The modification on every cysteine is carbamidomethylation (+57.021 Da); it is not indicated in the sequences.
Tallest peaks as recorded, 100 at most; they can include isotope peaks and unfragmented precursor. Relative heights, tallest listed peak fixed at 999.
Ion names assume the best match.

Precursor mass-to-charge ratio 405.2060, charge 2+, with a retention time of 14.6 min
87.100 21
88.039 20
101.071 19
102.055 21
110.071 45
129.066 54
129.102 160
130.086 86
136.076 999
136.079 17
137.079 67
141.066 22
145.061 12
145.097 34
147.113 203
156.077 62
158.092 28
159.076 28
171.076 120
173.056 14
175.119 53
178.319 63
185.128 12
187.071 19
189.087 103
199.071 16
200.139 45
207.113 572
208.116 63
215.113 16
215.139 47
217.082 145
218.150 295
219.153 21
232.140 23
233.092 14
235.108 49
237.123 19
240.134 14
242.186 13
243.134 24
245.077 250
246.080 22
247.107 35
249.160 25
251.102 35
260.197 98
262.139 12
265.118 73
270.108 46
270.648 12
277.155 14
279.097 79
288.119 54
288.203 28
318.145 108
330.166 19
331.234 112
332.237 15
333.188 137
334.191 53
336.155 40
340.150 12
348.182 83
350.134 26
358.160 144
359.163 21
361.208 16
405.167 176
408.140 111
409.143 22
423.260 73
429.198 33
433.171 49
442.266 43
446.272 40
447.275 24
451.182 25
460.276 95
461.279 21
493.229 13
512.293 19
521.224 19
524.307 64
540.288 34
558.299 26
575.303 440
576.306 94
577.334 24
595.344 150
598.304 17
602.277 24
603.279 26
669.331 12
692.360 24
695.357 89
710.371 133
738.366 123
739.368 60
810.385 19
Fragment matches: 147.113 y_1 | 218.150 y_2 | 331.234 y_3 | 460.276 y_4 | 575.303 y_5 | 738.366 y_6 | 235.108 b_2 | 350.134 b_3 | 129.102 y_1-H2O | 130.086 y_1-NH3 | 200.139 y_2-H2O | 442.266 y_4-H2O | 207.113 a_2 | 185.128 int(IA) | 215.139 int(EI-CO) | 217.082 int(DE-CO) | 243.134 int(EI) | 245.077 int(DE) | 251.102 int(YD-CO) | 279.097 int(YD) | 340.150 int(DEI-H2O) | 358.160 int(DEI) | 408.140 int(YDE) | 429.198 int(DEIA) | 521.224 int(YDEI) | 88.039 immonium D | 102.055 immonium E | 136.076 immonium Y | 137.079 immonium Y M+1 | 208.116 a_2 M+1 | 219.153 y_2 M+1 | 246.080 int(DE) M+1 | 332.237 y_3 M+1 | 359.163 int(DEI) M+1 | 409.143 int(YDE) M+1 | 461.279 y_4 M+1 | 576.306 y_5 M+1 | 739.368 y_6 M+1
What it could be:
- AYDEIAK: very high
Modifications: none
Monoisotopic mass: 808.3967 Da
Error: +0.9 ppm
Intensity explained: 63%
Cleavages seen: 6 of 6
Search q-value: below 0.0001
Neutral mass: 808.397 Da

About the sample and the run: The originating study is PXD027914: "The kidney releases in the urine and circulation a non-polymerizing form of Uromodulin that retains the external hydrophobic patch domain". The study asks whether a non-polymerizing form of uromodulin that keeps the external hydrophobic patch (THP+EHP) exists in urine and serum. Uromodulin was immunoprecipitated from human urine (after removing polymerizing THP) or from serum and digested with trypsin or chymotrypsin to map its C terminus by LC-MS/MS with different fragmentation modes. The sample: organism: Homo sapiens; method: Orbitrap Fusion Lumos, trypsin digest, EThcD. The protease here was trypsin. The fragments were produced by HCD.